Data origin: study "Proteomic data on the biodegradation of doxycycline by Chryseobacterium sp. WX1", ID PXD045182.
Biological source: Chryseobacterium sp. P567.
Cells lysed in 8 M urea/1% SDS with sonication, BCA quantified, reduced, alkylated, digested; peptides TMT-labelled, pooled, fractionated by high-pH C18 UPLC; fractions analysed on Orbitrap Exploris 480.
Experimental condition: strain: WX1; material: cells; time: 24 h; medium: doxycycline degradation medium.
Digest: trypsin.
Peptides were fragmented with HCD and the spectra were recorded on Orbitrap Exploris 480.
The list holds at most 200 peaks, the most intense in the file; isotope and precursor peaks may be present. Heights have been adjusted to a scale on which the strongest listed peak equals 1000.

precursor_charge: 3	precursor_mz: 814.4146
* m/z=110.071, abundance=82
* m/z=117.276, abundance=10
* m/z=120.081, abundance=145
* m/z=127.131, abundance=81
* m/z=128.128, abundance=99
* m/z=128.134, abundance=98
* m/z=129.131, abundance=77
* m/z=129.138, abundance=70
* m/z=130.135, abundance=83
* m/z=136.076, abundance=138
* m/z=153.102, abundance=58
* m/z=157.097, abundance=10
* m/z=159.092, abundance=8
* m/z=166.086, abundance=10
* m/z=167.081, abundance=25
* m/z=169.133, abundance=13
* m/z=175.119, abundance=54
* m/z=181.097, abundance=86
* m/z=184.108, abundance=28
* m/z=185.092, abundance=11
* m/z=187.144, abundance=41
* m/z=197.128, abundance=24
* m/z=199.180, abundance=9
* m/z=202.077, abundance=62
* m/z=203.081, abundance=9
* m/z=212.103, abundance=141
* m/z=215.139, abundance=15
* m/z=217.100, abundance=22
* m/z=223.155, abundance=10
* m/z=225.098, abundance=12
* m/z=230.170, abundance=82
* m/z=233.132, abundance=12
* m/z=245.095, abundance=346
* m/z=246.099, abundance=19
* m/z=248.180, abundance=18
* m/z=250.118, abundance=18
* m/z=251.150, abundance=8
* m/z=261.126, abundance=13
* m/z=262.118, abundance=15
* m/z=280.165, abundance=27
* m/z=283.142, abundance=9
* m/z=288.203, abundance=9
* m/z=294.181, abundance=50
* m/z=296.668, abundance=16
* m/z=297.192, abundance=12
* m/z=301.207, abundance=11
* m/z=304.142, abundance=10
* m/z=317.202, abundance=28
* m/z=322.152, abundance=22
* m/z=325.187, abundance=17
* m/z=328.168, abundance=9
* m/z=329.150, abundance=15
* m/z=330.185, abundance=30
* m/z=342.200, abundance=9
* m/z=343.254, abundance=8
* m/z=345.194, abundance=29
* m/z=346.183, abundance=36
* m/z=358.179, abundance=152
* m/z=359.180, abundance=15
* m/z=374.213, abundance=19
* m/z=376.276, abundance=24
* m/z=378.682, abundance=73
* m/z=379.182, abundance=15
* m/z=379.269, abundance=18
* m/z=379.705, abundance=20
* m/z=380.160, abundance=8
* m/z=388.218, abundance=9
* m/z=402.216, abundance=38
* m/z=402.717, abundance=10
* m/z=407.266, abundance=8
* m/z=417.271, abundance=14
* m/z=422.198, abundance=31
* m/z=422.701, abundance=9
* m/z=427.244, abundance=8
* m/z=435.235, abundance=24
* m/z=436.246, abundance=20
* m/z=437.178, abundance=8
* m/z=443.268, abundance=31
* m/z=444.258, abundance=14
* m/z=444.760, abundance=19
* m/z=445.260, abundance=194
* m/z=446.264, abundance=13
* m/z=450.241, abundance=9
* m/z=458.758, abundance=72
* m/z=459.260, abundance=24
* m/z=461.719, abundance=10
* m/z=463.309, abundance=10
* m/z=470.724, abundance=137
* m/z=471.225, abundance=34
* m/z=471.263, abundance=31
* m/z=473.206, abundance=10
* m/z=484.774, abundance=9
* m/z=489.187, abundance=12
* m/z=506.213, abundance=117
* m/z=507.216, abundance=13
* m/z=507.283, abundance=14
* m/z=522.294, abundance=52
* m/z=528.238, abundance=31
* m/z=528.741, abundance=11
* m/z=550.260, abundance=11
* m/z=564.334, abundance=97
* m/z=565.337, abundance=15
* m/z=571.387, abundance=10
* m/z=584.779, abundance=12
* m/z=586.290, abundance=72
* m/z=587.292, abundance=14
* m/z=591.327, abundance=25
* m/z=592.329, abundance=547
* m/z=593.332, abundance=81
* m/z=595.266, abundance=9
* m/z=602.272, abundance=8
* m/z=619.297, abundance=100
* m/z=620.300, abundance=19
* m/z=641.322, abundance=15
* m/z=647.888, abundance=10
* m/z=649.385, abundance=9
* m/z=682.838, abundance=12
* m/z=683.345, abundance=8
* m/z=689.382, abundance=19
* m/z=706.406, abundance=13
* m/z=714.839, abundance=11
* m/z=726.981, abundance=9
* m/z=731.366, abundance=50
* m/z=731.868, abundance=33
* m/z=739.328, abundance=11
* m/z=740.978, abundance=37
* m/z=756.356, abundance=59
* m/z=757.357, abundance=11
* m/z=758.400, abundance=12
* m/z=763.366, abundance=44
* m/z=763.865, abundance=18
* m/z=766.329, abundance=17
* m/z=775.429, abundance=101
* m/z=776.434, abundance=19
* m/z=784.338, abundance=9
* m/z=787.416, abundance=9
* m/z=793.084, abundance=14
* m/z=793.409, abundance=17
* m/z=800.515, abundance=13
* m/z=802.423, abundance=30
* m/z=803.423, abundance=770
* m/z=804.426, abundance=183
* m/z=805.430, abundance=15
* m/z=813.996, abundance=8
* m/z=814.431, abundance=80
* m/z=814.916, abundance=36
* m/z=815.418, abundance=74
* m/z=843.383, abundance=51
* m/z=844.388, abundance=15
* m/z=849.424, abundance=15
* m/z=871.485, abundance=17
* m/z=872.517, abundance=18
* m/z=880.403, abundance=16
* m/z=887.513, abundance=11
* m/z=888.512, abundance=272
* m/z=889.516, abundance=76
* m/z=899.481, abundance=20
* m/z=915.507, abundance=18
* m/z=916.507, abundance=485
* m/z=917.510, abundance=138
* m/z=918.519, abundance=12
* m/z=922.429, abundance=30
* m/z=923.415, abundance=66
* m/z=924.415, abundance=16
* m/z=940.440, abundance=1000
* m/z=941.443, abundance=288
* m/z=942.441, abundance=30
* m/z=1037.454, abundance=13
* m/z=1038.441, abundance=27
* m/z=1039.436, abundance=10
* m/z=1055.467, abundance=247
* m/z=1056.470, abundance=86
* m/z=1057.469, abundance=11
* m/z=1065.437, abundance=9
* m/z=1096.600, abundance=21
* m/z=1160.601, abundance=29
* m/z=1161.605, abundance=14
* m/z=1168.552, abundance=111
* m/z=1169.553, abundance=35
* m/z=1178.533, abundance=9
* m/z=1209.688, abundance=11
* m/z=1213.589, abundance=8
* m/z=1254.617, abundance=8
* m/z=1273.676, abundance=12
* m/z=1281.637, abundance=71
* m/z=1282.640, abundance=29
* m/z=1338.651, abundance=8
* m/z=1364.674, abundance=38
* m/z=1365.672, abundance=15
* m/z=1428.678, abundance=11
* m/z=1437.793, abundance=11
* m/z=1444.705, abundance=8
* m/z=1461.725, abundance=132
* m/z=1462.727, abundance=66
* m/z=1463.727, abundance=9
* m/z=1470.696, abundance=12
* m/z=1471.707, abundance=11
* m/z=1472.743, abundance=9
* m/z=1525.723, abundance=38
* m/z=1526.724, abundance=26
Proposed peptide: (tmt)-SQFPNIPM(ox)LIDPSHIC(cam)GNR (prob. 0.99)
PTMs: a TMT 6/10/11-plex tag on the N-terminus, oxidation on M8 and carbamidomethylation on C16 | Formula: C103[13C]4H170N29[15N]O31S2 | Calculated mass: 2440.2194 Da | Precursor error: +1.0 ppm | Explained intensity: 82% | Bonds covered: 17 of 18 | Precursor neutral mass: 2440.222 Da
Fragment assignments:
110.071  imm. H
120.081  imm. F
127.131  tag reporter
128.128  tag reporter
128.134  tag reporter
129.131  tag reporter
129.138  tag reporter
130.135  tag reporter
157.097  int PS-CO
167.081  int PS-H2O
175.119  y1
184.108  int PN-CO
185.092  int PS
212.103  int PN
223.155  int HI-CO
225.098  int SH
230.170  cleaved tag
233.132  int M(ox)L-CO
245.095  y4-NH3++
251.150  int HI
261.126  int M(ox)L
304.142  int PSH-H2O
317.202  b1
322.152  int PSH
325.187  int PNI
342.200  int LID
346.183  y3
358.179  int IPM(ox)
359.180  int IPM(ox) iso1
374.213  int M(ox)LI
378.682  y6++
379.182  y6++ iso1
422.198  y7++
422.701  y7++ iso1
435.235  int PSHI
437.178  int DPSH
445.260  b2
446.264  b2 iso1
461.719  y8-H2O++
470.724  y8++
471.225  y8++ iso1
471.263  int IPM(ox)L
489.187  y4-NH3
506.213  y4
507.216  y4 iso1
528.238  y9++
528.741  y9++ iso1
564.334  a3
565.337  a3 iso1
584.779  y10++
586.290  int PM(ox)LID
587.292  int PM(ox)LID iso1
592.329  b3
593.332  b3 iso1
595.266  int PSHIC(cam)
602.272  y5-NH3
619.297  y5
620.300  y5 iso1
641.322  y11++
682.838  y12-CH4SO++
683.345  int PM(ox)LIDP
689.382  b4
714.839  y12++
731.366  y13-CH4SO++
731.868  y13-CH4SO++ iso1
739.328  y6-NH3
756.356  y6
757.357  y6 iso1
763.366  y13++
763.865  y13++ iso1
775.429  a5
776.434  a5 iso1
793.084  precursor-CH4SO+++
803.423  b5
804.426  b5 iso1
805.430  b5 iso2
843.383  y7
844.388  y7 iso1
888.512  a6
889.516  a6 iso1
899.481  b6-NH3
916.507  b6
917.510  b6 iso1
918.519  b6 iso2
922.429  y8-H2O
923.415  y8-NH3
924.415  y8-NH3 iso1
940.440  y8
941.443  y8 iso1
942.441  y8 iso2
1037.454  y9-H2O
1038.441  y9-NH3
1039.436  y9-NH3 iso1
1055.467  y9
1056.470  y9 iso1
1057.469  y9 iso2
1096.600  b8-CH4SO
1160.601  b8
1161.605  b8 iso1
1168.552  y10
1169.553  y10 iso1
1209.688  b9-CH4SO
1273.676  b9
1281.637  y11
1282.640  y11 iso1
1364.674  y12-CH4SO
1365.672  y12-CH4SO iso1
1428.678  y12
1437.793  b11-CH4SO
1461.725  y13-CH4SO
1462.727  y13-CH4SO iso1
1463.727  y13-CH4SO iso2
1525.723  y13
1526.724  y13 iso1